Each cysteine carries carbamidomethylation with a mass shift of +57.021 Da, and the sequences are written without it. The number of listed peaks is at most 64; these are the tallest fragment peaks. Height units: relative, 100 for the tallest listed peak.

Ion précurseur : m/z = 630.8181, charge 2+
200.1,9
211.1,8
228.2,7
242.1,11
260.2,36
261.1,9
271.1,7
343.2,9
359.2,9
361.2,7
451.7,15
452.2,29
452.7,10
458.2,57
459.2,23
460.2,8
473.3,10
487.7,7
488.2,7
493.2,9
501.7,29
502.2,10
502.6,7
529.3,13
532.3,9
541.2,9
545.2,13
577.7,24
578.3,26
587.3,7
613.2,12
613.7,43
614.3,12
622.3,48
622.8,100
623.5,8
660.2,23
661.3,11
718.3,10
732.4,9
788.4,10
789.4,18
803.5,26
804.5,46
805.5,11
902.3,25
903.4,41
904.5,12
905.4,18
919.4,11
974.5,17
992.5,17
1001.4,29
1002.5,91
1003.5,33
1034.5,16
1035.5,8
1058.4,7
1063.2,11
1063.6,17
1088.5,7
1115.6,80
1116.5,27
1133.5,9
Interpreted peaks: y2 (260.2) | y3 (359.2) | y4 (473.3) | y6 (732.4) | y7 (803.5) | b2 (228.2) | b3 (343.2) | b4 (458.2) | b5 (529.3) | b6 (660.2) | b7 (788.4) | b8 (902.3) | b9 (1001.4) | y2-H2O (242.1) | b2-NH3 (211.1) | a2 (200.1) | precursor-H2O^2 (622.3) | b4+i (459.2) | b6+i (661.3)
Possible peptides:
#1 ARDDAMQNVLK, 0.99
PTMs: none | Elemental formula: C51H89N17O18S | Monoisotopic mass: 1259.6292 Da | Intensity explained: 29% | Organism: Prymnesium parvum | Residues whose order the peaks leave open: A1-R2, L10-K11

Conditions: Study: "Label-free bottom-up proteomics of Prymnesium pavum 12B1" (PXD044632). The sample analysed here came from Prymnesium parvum. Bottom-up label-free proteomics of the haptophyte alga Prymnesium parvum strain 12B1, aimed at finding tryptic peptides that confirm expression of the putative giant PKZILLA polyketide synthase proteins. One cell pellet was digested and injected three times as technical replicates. Sample conditions: strain: 12B1; material: lyophilized cell pellet; extract: tryptic peptides (urea/SDS lysate). Protease used: trypsin. Recorded with CID fragmentation (instrument: Orbitrap Fusion). The fragment scans are low resolution (about ±0.5 m/z).